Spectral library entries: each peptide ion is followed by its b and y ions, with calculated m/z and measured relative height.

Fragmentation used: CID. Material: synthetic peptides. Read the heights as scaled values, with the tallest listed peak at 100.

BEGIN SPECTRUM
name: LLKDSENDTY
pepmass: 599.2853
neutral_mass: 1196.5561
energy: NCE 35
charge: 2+
peak_mz	INTENSITY	label
1084.479	4	y9
1016.490	70	b9
971.395	65	y8
915.442	40	b8
843.300	15	y7
800.415	18	b7
728.273	7	y6
686.372	19	b6
641.241	4	y5
557.329	8	b5
542.743	3	y9 2+
512.199	9	y4
508.748	100	b9 2+
486.201	8	y8 2+
470.297	10	b4
458.225	6	b8 2+
398.156	4	y3
355.270	4	b3
283.129	20	y2
227.175	13	b2
182.081	14	y1
END SPECTRUM

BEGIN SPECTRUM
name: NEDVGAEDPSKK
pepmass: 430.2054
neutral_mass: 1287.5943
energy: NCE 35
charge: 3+
peak_mz	INTENSITY	label
831.421	2	y8
830.316	2	b8
715.289	1	b7
587.783	24	y11 2+
586.247	2	b6
574.320	1	y5
571.752	1	b11 2+
523.262	100	y10 2+
515.210	3	b5
465.748	44	y9 2+
459.293	6	y4
458.188	2	b4
416.214	51	y8 2+
387.703	7	y7 2+
359.120	4	b3
352.185	7	y6 2+
287.663	11	y5 2+
275.208	2	y2
244.093	17	b2
230.150	10	y4 2+
END SPECTRUM

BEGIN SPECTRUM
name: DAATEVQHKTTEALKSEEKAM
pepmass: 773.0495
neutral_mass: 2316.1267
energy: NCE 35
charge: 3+
peak_mz	INTENSITY	label
1495.739	5	b14
1382.655	5	b13
1337.662	5	y12
1311.618	5	b12
1236.614	5	y11
1135.566	5	y10
1084.545	18	b20 2+
1081.527	3	b10
1066.039	42	y19 2+
1049.027	100	b19 2+
1030.520	74	y18 2+
1006.524	16	y9
984.979	68	b18 2+
980.480	61	b9
935.487	18	y8
920.458	68	b17 2+
915.475	63	y16 2+
865.941	21	y15 2+
855.936	8	b16 2+
852.385	11	b8
822.403	34	y7
812.420	18	b15 2+
801.911	26	y14 2+
748.373	29	b14 2+
733.382	18	y13 2+
715.326	24	b7
694.308	84	y6
691.831	16	b13 2+
669.334	13	y12 2+
656.312	18	b12 2+
607.276	5	y5
591.791	8	b11 2+
587.267	13	b6
568.287	5	y10 2+
541.267	8	b10 2+
503.766	11	y9 2+
488.199	8	b5
478.233	13	y4
468.247	5	y8 2+
411.705	5	y7 2+
359.156	8	b4
349.190	8	y3
258.108	8	b3
END SPECTRUM

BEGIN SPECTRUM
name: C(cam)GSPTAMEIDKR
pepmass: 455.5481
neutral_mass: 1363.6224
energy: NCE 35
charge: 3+
peak_mz	INTENSITY	label
1062.423	7	b10
862.445	3	y7
834.312	6	b8
791.408	5	y6
705.269	7	b7
660.367	16	y5
602.803	46	y11 2+
595.763	3	b11 2+
574.229	89	b6
531.325	100	y4
530.776	81	y9 2+
503.192	4	b5
482.250	21	y8 2+
431.726	16	y7 2+
418.241	15	y3
402.144	3	b4
396.208	29	y6 2+
330.687	6	y5 2+
305.091	30	b3
303.214	47	y2
266.166	10	y4 2+
218.059	20	b2
209.624	1	y3 2+
175.119	12	y1
152.111	17	y2 2+
END SPECTRUM

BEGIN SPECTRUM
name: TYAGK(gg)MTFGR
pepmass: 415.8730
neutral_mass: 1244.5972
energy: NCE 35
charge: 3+
peak_mz	INTENSITY	label
766.355	2	b6
635.315	2	b5
611.297	7	y5
572.782	6	y9 2+
507.739	2	b8 2+
491.250	100	y8 2+
480.257	21	y4
455.732	9	y7 2+
434.205	10	b7 2+
427.221	4	y6 2+
393.177	2	b4
383.681	7	b6 2+
379.209	23	y3
336.155	6	b3
318.161	4	b5 2+
306.152	4	y5 2+
265.118	33	b2
240.632	3	y4 2+
232.140	7	y2
175.119	2	y1
END SPECTRUM

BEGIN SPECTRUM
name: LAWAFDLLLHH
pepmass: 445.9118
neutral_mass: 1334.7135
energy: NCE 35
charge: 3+
peak_mz	INTENSITY	label
894.483	2	y7
817.424	2	b7
747.415	1	y6
704.340	2	b6
632.388	1	y5
611.822	32	y10 2+
590.829	2	b10 2+
576.303	100	y9 2+
519.304	3	y4
483.264	13	y8 2+
406.220	5	y3
374.211	1	y6 2+
371.208	2	b3
316.698	4	y5 2+
185.128	11	b2
156.077	2	y1
END SPECTRUM

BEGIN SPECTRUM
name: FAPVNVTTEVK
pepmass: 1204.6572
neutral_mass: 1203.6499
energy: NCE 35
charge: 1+
peak_mz	INTENSITY	label
1058.552	19	b10
1057.589	3	y10
986.552	100	y9
959.483	17	b9
889.499	3	y8
830.441	5	b8
790.430	20	y7
729.393	6	b7
676.388	11	y6
628.345	13	b6
577.319	25	y5
529.277	4	b5
476.271	14	y4
415.234	1	b4
375.224	2	y3
END SPECTRUM

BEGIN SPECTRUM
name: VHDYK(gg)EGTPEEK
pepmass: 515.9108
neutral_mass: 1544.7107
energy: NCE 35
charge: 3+
peak_mz	INTENSITY	label
1044.474	3	b8
943.427	1	b7
886.405	5	b6
789.362	23	y7
757.363	7	b5
723.828	10	y11 2+
700.310	24	b11 2+
660.320	71	y6
655.299	41	y10 2+
635.789	22	b10 2+
603.298	17	y5
597.786	16	y9 2+
571.267	2	b9 2+
522.741	3	b8 2+
515.225	2	b4
502.251	86	y4
472.217	44	b7 2+
443.706	100	b6 2+
405.198	3	y3
395.185	2	y7 2+
379.185	60	b5 2+
352.162	21	b3
302.153	1	y5 2+
276.155	20	y2
258.116	12	b4 2+
251.629	6	y4 2+
237.135	35	b2
END SPECTRUM

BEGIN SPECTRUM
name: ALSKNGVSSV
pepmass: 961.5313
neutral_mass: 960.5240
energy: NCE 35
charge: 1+
peak_mz	INTENSITY	label
890.494	2	y9
844.452	37	b9
777.410	64	y8
757.420	37	b8
690.378	31	y7
670.388	100	b7
571.320	6	b6
562.283	7	y6
514.298	30	b5
400.255	5	b4
END SPECTRUM

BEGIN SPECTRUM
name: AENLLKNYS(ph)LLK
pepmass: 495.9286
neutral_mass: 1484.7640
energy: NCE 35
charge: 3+
peak_mz	INTENSITY	label
817.386	12	y6
783.436	1	b7
707.871	7	y11 2+
703.343	4	y5
670.336	3	b11 2+
669.393	2	b6
643.349	100	y10 2+
613.794	2	b10 2+
586.328	14	y9 2+
557.252	2	b9 2+
541.298	7	b5
540.279	3	y4
529.786	12	y8 2+
473.753	13	b8 2+
473.244	17	y7 2+
428.214	5	b4
409.196	13	y6 2+
392.222	4	b7 2+
373.281	3	y3
352.175	2	y5 2+
335.200	6	b6 2+
315.130	5	b3
260.197	3	y2
201.087	13	b2
147.113	3	y1
END SPECTRUM

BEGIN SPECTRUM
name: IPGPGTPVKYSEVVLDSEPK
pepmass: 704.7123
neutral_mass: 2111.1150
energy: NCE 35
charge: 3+
peak_mz	INTENSITY	label
1424.778	1	b14
1325.710	3	b13
1265.626	9	y11
1226.642	2	b12
1102.563	26	y10
1097.599	4	b11
1015.531	27	y9
1010.567	4	b10
1000.023	28	y19 2+
983.512	2	b19 2+
951.496	96	y18 2+
934.986	71	b18 2+
922.986	21	y17 2+
886.488	55	y8
870.464	15	b17 2+
847.504	21	b9
845.949	4	y15 2+
826.948	53	b16 2+
795.425	22	y14 2+
787.420	92	y7
769.435	20	b15 2+
746.898	2	y13 2+
719.409	46	b8
712.893	7	b14 2+
697.364	7	y12 2+
688.351	100	y6
663.359	61	b13 2+
633.317	30	y11 2+
620.340	2	b7
613.824	9	b12 2+
575.267	64	y5
549.303	17	b11 2+
523.287	15	b6
508.269	8	y9 2+
505.787	25	b10 2+
460.240	67	y4
443.748	6	y8 2+
424.255	1	b9 2+
394.213	3	y7 2+
373.208	7	y3
268.166	4	b3
244.166	52	y2
END SPECTRUM

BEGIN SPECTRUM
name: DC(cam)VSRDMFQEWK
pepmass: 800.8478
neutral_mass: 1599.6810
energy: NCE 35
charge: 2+
peak_mz	INTENSITY	label
1454.583	17	b11
1325.631	2	y10
1268.503	76	b10
1226.562	4	y9
1139.530	24	y8
1011.402	19	b8
983.429	8	y7
868.402	16	y6
864.334	11	b7
743.334	100	y11 2+
737.362	8	y5
733.293	21	b6
727.795	6	b11 2+
663.319	4	y10 2+
634.755	3	b10 2+
618.266	7	b5
613.785	1	y9 2+
590.293	5	y4
570.269	2	y8 2+
462.235	4	y3
333.192	24	y2
276.065	3	b2
END SPECTRUM

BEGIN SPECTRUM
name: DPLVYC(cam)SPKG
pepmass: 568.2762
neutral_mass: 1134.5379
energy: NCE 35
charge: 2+
peak_mz	INTENSITY	label
923.466	6	y8
835.365	4	b7
810.381	31	y7
748.333	8	b6
711.313	100	y6
588.303	8	b5
548.250	12	y5
530.760	4	b9 2+
510.763	6	y9 2+
462.236	9	y8 2+
425.239	42	b4
388.219	8	y4
326.171	36	b3
301.187	3	y3
213.087	4	b2
END SPECTRUM